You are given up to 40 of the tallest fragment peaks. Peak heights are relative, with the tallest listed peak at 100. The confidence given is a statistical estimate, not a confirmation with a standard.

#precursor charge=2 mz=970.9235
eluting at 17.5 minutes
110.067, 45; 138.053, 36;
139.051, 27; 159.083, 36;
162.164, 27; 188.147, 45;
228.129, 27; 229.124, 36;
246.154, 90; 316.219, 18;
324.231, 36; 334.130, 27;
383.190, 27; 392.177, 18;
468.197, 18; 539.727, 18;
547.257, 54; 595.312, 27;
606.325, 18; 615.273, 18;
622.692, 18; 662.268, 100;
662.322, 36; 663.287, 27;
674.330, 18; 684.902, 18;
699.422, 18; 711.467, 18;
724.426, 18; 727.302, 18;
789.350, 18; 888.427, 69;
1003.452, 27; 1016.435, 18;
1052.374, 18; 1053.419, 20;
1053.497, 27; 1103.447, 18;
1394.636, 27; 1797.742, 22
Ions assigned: y2 (246.154), y7 (789.350), y8 (888.427), y9 (1003.452), y12 (1394.636), b4 (547.257), b5 (662.268), b8 (1053.419), y2-NH3 (229.124)
Call: [+144.1021]-DATDDFEDVGHSFDAR, probable
Chemical formula: C79[13C]3H117N22[15N]O32; Calculated monoisotopic mass: 1939.8306 Da; Precursor error: +1.0 ppm; Matched intensity: 37%; Backbone bonds with an ion: 6 of 15; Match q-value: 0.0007; From protein: Cytochrome b5 heme-binding domain-containing protein (COLO4_06262, A0A1R3KNK1); Position in protein: 347-362; Species: Corchorus olitorius; Residues whose order the peaks leave open: D1-D4, F6-E7, G10-D14, A15-R16

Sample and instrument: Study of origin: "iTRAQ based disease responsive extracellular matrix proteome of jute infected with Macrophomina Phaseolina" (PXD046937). The analysed material came from Corchorus olitorius. The study asks how the extracellular matrix (cell wall) proteome of jute seedlings changes over time after infection with the stem rot fungus Macrophomina phaseolina. An uninfected control and samples taken at 24, 48 and 96 hours post infection were labelled with iTRAQ 4-plex, pooled, split by SCX into eight fractions and analysed by LC-MS/MS, with four biological replicates described. Sample details: run type: fraction series; material: seedling extracellular matrix; extract: CaCl2-extracted cell wall proteins; itraq mix: uninfected control (114), Macrophomina phaseolina infected 24 h (115), 48 h (116), 96 h (117); fraction: SCX fraction 7. The proteins underwent trypsin digestion. The spectra were recorded on TripleTOF 6600.